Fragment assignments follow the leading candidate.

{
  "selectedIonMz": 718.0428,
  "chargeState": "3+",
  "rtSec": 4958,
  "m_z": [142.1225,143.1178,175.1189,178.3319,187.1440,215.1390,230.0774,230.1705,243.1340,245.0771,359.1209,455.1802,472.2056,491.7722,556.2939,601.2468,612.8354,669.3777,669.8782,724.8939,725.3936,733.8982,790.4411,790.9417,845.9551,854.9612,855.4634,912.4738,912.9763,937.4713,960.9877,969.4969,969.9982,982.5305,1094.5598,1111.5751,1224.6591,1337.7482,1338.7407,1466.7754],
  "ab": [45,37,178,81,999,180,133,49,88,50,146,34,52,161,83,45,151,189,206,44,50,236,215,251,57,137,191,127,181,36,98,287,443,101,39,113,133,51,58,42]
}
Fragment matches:
175.1189 → y1 +R
982.5305 → y6
491.7722 → y6(2+)
1111.5751 → y7 +E
556.2939 → y7(2+)
1224.6591 → y8 +I
612.8354 → y8(2+)
1337.7482 → y9 +I
669.3777 → y9(2+)
1466.7754 → y10 +E
733.8982 → y10(2+)
790.4411 → y11(2+) +L
854.9612 → y12(2+) +E
912.4738 → y13(2+) +D
969.4969 → y14(2+) +N
215.1390 → b2 +TL
1094.5598 → y7-NH3
724.8939 → y10-H2O(2+)
845.9551 → y12-H2O(2+)
960.9877 → y14-NH3(2+)
187.1440 → a2
230.0774 → int ND
243.1340 → int EL
245.0771 → int DE
359.1209 → int NDE
472.2056 → int LNDE
230.1705 → tag ion
669.8782 → y9(2+)+i
725.3936 → y10-H2O(2+)+i
790.9417 → y11(2+)+i
855.4634 → y12(2+)+i
912.9763 → y13(2+)+i
969.9982 → y14(2+)+i
1338.7407 → y9+i
Interpretation: TLNDELEIIEGMK(tmt)FDR
Probability correct: 0.99
Theoretical neutral mass: 2151.1085 Da
Precursor error: -0.9 ppm
Cleavages seen: 10 of 15
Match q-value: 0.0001
From protein: 60 kDa heat shock protein, mitochondrial (HSPD1, P10809)

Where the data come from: The sample is from Homo sapiens. Sample details: material: cultured cells. Proteolytic enzyme: trypsin. Instrument: Orbitrap Fusion Lumos, HCD.